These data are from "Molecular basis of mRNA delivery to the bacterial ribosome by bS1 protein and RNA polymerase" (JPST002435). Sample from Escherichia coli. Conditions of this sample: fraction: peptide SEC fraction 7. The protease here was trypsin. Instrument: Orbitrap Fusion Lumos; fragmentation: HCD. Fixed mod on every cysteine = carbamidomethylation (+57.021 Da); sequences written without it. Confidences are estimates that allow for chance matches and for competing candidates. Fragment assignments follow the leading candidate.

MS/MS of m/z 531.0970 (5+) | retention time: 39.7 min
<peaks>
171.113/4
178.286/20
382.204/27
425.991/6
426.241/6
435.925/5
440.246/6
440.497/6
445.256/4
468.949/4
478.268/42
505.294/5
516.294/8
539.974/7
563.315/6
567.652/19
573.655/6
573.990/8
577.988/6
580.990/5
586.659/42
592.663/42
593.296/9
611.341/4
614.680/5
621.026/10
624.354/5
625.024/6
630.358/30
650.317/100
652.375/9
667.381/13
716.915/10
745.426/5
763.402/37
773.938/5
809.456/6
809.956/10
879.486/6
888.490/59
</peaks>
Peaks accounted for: {"478.268": "y4", "593.296": "y5 +D", "650.317": "y6 +G", "763.402": "y7 +I", "382.204": "y7++", "667.381": "b12++", "445.256": "b12+++", "716.915": "b13++ +V", "745.426": "b14++ +G", "773.938": "b15++ +G", "516.294": "b15+++", "809.456": "b16++ +A", "539.974": "b16+++", "573.655": "b17+++ +T", "888.490": "b18++ +G", "592.663": "b18+++", "630.358": "b19+++ +L", "879.486": "b18-H2O++", "171.113": "int VA", "573.990": "b17+++ M+1", "809.956": "b16++ M+1"}
Proposed peptides:
#1 RFQQAGHKPVALVGGATGLIGDPSFK 0.90
Modified residues: none
Theoretical neutral mass: 2650.4344 Da
Mass error: +5.4 ppm
Explained intensity: 71%
Measured neutral mass: 2650.449 Da